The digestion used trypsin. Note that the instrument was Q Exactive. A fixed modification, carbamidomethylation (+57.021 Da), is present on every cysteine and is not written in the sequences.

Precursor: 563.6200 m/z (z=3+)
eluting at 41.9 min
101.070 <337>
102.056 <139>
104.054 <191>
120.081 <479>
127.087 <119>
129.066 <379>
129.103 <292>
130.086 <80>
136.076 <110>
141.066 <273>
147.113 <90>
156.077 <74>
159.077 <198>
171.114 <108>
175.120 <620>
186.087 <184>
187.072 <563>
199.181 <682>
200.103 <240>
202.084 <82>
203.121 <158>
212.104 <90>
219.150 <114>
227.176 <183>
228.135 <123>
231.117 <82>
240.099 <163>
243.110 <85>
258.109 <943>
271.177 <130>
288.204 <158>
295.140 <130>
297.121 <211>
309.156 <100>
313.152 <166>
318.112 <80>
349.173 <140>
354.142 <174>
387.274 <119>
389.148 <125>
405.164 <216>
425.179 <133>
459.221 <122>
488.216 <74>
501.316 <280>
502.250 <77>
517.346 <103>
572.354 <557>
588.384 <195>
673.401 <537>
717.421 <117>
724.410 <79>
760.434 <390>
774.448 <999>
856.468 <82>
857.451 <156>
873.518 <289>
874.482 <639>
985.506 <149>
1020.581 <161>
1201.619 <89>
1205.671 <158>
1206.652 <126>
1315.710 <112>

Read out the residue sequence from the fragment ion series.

Charge 3+ and m/z 563.6200 put the neutral mass of the precursor at 1687.838 Da.

Series: y; read from: C-terminus; start: water plus a proton (19.018):
y1 175.120: +156.102 = R
y2 288.204: +113.084 = L/I
y3 387.274: +99.070 = V
y4 501.316: +114.042 = N
y5 572.354: +71.038 = A
y6 673.401: +101.047 = T
y7 760.434: +87.033 = S
y8 874.482: +114.048 = N
Remaining mass between the last y ion and MH+: 814.36 = unidentified residues

b series, N-terminal end first, starting from the mass of a proton (1.007):
b ion 187.072: +186.065 = a gap, perhaps W, or A + D, or E + G
b ion 258.109: +71.037 = A
b ion 389.148: +131.039 = M
b ion 488.216: +99.068 = V

From b 488.216, y 874.482 and the neutral mass: 327.15 = unidentified residues

Partial sequence: {186.065}AMV{327.15}NSTANVLR. L = Leu or Ile.

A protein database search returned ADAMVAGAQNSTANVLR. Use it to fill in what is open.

AD accounts for the 186.065 gap (calc. 186.064).
AGAQ accounts for the 327.15 gap (calc. 327.154).
Peptide mass: 1687.831 Da (calculated).

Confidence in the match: 0.99
Peak identities: 101.070 Q immonium, 104.054 M immonium, 129.066 int. AG, 159.077 a2, 171.114 int. VA, 175.120 y1, 186.087 int. AN, 187.072 b2, 200.103 int. AQ, 202.084 int. NS, 203.121 int. MV-CO, 228.135 int. VAG, 231.117 int. MV, 240.099 b3-H2O, 243.110 int. QN, 258.109 b3, 271.177 y2-NH3, 288.204 y2, 318.112 int. DAM, 387.274 y3, 389.148 b4, 488.216 b5, 501.316 y4, 572.354 y5, 673.401 y6, 760.434 y7, 856.468 y8-H2O, 857.451 y8-NH3, 874.482 y8, 985.506 y9-NH3